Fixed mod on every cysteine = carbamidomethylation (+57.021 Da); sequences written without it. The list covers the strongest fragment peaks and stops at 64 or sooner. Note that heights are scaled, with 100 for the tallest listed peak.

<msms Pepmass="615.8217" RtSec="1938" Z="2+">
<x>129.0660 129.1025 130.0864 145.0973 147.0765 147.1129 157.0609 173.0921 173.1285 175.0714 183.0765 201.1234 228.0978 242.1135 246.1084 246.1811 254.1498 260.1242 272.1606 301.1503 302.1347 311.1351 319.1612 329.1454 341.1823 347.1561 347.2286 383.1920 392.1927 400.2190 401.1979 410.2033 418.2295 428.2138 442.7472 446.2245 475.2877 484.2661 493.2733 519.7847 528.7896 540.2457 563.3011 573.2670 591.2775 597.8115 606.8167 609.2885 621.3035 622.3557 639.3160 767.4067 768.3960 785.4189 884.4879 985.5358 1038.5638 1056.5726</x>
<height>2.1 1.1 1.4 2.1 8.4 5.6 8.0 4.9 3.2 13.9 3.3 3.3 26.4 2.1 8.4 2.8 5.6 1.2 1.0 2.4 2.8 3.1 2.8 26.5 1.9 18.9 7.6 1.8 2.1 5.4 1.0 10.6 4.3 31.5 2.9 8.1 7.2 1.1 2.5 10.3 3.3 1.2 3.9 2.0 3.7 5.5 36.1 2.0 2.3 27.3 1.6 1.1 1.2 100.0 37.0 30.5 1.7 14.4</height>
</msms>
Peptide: SSATVYFQTVK, 0.99
Monoisotopic mass: 1229.6292 Da; Precursor error: -0.3 ppm; Explained intensity: 91%; Precursor neutral mass: 1229.629 Da; Order not fixed by the main ion series: none
Annotation:
129.1025: y1-18
130.0864: y1-17
145.0973: AT-28 internal
147.0765: a2
147.1129: y1
157.0609: b2-18
173.0921: AT internal
173.1285: TV-28 internal
175.0714: b2
201.1234: TV internal
228.0978: b3-18
242.1135: SAT-18 internal
246.1084: b3
246.1811: y2
254.1498: ATV-18 internal
260.1242: SAT internal
272.1606: ATV internal
319.1612: a4
329.1454: b4-18
347.1561: b4
347.2286: y3
418.2295: a5
428.2138: b5-18
442.7472: y7^2
446.2245: b5
475.2877: y4
484.2661: y8-18^2
493.2733: y8^2
519.7847: y9-18^2
528.7896: y9^2
540.2457: YFQT internal
563.3011: y10-18^2
591.2775: b6-18
606.8167: precursor-18^2
609.2885: b6
622.3557: y5
767.4067: y6-18
768.3960: y6-17
785.4189: y6
884.4879: y7
985.5358: y8
1038.5638: y9-18
1056.5726: y9

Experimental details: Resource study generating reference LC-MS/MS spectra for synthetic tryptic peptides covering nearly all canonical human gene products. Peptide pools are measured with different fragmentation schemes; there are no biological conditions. Experimental condition: run type: standard. Method used for fragmentation: HCD. Material: synthetic peptides.